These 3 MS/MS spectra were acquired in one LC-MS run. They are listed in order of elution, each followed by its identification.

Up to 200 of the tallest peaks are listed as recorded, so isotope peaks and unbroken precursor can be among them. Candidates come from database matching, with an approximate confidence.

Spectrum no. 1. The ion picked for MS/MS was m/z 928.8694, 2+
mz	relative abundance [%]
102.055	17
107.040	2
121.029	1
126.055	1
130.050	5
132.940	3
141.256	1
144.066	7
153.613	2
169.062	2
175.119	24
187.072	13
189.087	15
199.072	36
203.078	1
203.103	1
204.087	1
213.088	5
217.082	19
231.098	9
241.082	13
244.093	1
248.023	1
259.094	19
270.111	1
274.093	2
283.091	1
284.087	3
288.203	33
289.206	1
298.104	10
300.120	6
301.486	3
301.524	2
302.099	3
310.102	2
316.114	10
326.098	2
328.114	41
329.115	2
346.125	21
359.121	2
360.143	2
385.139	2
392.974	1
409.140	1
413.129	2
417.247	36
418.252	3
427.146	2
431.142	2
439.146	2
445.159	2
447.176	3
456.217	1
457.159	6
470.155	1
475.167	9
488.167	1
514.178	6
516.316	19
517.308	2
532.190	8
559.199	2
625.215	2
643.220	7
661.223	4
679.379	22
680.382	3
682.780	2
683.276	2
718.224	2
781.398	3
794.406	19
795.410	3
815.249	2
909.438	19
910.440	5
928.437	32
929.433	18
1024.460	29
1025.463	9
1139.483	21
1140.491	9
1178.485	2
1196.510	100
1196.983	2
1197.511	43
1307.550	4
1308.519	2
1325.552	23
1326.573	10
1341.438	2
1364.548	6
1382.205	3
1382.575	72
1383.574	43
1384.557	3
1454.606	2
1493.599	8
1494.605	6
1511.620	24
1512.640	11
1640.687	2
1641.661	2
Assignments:
| m/z | ion |
|---|---|
| 175.119 | y1 +R |
| 288.203 | y2 +I |
| 417.247 | y3 +E |
| 516.316 | y4 +V |
| 679.379 | y5 +Y |
| 794.406 | y6 +D |
| 909.438 | y7 +D |
| 1024.460 | y8 +D |
| 1139.483 | y9 +D |
| 1196.510 | y10 +G |
| 1325.552 | y11 +E |
| 1382.575 | y12 +G |
| 1511.620 | y13 +E |
| 217.082 | b2 +DT |
| 346.125 | b3 +E |
| 475.167 | b4 +E |
| 532.190 | b5 +G |
| 1341.438 | b12 |
| 1307.550 | y11-18 |
| 1308.519 | y11-17 |
| 682.780 | y12-18^2+ |
| 1493.599 | y13-18 |
| 199.072 | b2-18 |
| 328.114 | b3-18 |
| 457.159 | b4-18 |
| 514.178 | b5-18 |
| 643.220 | b6-18 |
| 189.087 | a2 |
| 447.176 | a4 |
| 169.062 | int EG-18 |
| 187.072 | int EG |
| 203.103 | int TE-28 |
| 213.088 | int TE-18 |
| 231.098 | int TE |
| 241.082 | int EE-18 |
| 244.093 | int GEG |
| 259.094 | int EE |
| 284.087 | int EGD-18 |
| 298.104 | int EEG-18 |
| 302.099 | int EGD |
| 316.114 | int EEG |
| 359.121 | int GEGD |
| 360.143 | int TEE |
| 445.159 | int EEGE |
| 102.055 | imm E |
| 289.206 | y2 M+1 |
| 329.115 | b3-18 M+1 |
| 418.252 | y3 M+1 |
| 680.382 | y5 M+1 |
| 683.276 | y12-18^2+ M+1 |
| 795.410 | y6 M+1 |
| 910.440 | y7 M+1 |
| 1025.463 | y8 M+1 |
| 1140.491 | y9 M+1 |
| 1197.511 | y10 M+1 |
| 1383.574 | y12 M+1 |
| 1494.605 | y13-18 M+1 |
Interpretation: DTEEGEGDDDDYVEIR [secure, 99%]

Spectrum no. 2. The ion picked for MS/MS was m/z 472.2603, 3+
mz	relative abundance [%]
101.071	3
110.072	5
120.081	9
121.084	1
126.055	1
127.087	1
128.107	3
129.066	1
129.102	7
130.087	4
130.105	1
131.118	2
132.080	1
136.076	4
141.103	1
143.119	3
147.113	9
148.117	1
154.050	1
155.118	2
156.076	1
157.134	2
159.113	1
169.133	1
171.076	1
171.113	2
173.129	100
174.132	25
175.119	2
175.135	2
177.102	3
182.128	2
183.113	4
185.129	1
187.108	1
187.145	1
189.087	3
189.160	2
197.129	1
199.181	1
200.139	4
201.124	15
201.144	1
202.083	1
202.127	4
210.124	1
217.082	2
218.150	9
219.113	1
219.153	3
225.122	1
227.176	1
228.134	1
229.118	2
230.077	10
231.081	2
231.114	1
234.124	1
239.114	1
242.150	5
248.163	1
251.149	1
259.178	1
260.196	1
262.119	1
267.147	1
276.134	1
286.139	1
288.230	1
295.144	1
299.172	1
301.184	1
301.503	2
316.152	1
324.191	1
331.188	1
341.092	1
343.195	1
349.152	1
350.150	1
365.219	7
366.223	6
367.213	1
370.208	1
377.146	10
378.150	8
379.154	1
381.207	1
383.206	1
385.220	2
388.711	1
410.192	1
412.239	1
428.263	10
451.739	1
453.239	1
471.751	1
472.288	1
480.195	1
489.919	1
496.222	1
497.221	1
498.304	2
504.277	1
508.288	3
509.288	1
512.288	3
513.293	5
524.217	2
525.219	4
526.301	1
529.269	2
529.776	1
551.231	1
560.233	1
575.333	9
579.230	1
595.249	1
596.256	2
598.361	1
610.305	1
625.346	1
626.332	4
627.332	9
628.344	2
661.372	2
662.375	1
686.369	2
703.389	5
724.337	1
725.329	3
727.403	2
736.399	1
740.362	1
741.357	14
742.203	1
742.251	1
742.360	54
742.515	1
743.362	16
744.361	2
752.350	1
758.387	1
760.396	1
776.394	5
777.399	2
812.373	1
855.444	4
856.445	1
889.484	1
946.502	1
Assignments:
| m/z | ion |
|---|---|
| 147.113 | y1 +K |
| 248.163 | y2 +T |
| 385.220 | y3 +H |
| 498.304 | y4 +L |
| 661.372 | y5 +Y |
| 331.188 | y5^2+ |
| 776.394 | y6 +D |
| 889.484 | y7 +L |
| 946.502 | y8 +G |
| 228.134 | b2 +QV |
| 526.301 | b5 +LQG |
| 129.102 | y1-18 |
| 130.087 | y1-17 |
| 367.213 | y3-18 |
| 758.387 | y6-18 |
| 529.269 | y9-17^2+ |
| 210.124 | b2-18 |
| 324.191 | b3-17 |
| 508.288 | b5-18 |
| 736.399 | b7-18 |
| 101.071 | a1 |
| 200.139 | a2 |
| 110.072 | imm H |
| 136.076 | imm Y |
| 130.105 | y1-18 M+1 |
| 148.117 | y1 M+1 |
| 201.144 | a2 M+1 |
| 509.288 | b5-18 M+1 |
| 662.375 | y5 M+1 |
| 777.399 | y6 M+1 |
Interpretation: QVLQGLDYLHTK [probable, 90%]

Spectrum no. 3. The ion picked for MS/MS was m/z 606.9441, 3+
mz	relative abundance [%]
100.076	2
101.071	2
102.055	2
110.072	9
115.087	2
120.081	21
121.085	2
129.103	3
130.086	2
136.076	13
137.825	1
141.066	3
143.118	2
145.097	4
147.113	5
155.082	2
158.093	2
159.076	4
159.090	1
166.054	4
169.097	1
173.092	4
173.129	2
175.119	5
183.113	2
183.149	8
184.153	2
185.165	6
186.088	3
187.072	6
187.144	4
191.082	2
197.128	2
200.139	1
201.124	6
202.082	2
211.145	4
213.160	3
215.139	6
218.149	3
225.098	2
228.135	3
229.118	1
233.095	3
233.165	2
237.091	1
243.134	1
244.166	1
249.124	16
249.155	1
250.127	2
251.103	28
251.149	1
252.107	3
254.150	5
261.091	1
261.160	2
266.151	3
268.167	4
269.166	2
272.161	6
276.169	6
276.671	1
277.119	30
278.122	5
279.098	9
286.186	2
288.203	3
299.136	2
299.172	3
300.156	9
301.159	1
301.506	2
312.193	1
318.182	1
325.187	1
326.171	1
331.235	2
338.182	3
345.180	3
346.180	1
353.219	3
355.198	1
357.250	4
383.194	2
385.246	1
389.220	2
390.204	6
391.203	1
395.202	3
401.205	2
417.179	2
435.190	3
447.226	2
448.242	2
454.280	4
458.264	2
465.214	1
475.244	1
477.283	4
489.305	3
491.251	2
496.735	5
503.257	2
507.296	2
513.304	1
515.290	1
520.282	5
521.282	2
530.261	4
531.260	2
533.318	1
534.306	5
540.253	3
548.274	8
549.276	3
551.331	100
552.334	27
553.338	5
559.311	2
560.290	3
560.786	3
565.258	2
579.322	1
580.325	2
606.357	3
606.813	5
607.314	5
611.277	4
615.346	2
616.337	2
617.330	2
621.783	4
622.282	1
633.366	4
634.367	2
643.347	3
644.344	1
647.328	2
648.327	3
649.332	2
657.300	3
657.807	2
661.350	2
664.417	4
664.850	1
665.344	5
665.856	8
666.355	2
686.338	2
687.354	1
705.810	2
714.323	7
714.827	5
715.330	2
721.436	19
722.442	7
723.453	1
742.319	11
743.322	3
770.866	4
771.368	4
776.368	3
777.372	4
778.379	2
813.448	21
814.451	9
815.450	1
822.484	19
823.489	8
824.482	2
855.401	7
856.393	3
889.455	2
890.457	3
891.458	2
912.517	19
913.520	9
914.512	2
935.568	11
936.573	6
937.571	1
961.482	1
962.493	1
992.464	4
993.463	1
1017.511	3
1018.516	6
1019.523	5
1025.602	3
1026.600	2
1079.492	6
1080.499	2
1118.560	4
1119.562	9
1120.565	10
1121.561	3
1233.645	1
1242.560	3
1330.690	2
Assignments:
| m/z | ion |
|---|---|
| 175.119 | y1 +R |
| 395.202 | y3 +YG |
| 611.277 | y5 +SE |
| 742.319 | y6 +M |
| 855.401 | y7 +I |
| 992.464 | y8 +H |
| 496.735 | y8^2+ |
| 1079.492 | y9 +S |
| 540.253 | y9^2+ |
| 1242.560 | y10 +Y |
| 621.783 | y10^2+ |
| 657.300 | y11^2+ +A |
| 714.323 | y12^2+ +N |
| 770.866 | y13^2+ +I |
| 279.098 | b2 +DY |
| 158.093 | y1-17 |
| 705.810 | y12-17^2+ |
| 261.091 | b2-18 |
| 251.103 | a2 |
| 102.055 | imm E |
| 110.072 | imm H |
| 136.076 | imm Y |
| 252.107 | a2 M+1 |
| 622.282 | y10^2+ M+1 |
| 657.807 | y11^2+ M+1 |
| 714.827 | y12^2+ M+1 |
| 715.330 | y12^2+ M+2 |
| 743.322 | y6 M+1 |
| 771.368 | y13^2+ M+1 |
| 993.463 | y8 M+1 |
| 1080.499 | y9 M+1 |
Interpretation: DYINAYSHIMSEYGR [secure, 99%]

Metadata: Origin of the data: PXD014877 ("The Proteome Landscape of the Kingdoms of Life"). Recorded for this sample: organism: Gallus gallus; fraction: high-pH fraction 7. Protease: trypsin. Note that the data were acquired on Q Exactive with HCD fragmentation.